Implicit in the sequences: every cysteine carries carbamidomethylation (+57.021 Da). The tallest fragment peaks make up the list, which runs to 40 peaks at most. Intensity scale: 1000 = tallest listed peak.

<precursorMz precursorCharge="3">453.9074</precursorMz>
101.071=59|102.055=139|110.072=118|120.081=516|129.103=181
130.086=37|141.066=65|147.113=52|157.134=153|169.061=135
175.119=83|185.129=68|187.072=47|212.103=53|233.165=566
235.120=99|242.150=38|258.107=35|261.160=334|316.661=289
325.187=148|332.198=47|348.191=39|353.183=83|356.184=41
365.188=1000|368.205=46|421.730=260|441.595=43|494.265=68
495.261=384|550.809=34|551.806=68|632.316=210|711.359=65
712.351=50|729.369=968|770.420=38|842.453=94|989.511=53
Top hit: EGALFLPHFNSK
Estimated probability: 99%
Also possible: none
PTMs: none
Theoretical neutral mass: 1358.6983 Da
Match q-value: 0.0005
Precursor neutral mass: 1358.700 Da
Specificity: one end was not made by the enzyme
Order not fixed by the main ion series: E1-G2, L4-F5, N10-S11
Peak annotations:
* 147.113 = y1
* 348.191 = y3
* 495.261 = y4
* 632.316 = y5
* 316.661 = y5++
* 729.369 = y6
* 365.188 = y6++
* 842.453 = y7
* 421.730 = y7++
* 551.806 = y9++
* 368.205 = y9+++
* 187.072 = b2
* 258.107 = b3
* 129.103 = y1-H2O
* 130.086 = y1-NH3
* 711.359 = y6-H2O
* 356.184 = y6-H2O++
* 169.061 = b2-H2O
* 353.183 = b4-H2O
* 102.055 = a1
* 157.134 = internal-AL-CO
* 185.129 = internal-AL
* 233.165 = internal-LF-CO
* 235.120 = internal-PH
* 242.150 = internal-GAL
* 261.160 = internal-LF
* 332.198 = internal-ALF
* 110.072 = immonium H
* 120.081 = immonium F

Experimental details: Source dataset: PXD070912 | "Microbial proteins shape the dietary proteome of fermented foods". The sample: material: tempeh; extract: SDS lysate, S-Trap tryptic peptides. The peptides come from proteins digested with trypsin. Fragment spectra were generated by HCD and measured on Orbitrap Exploris 480.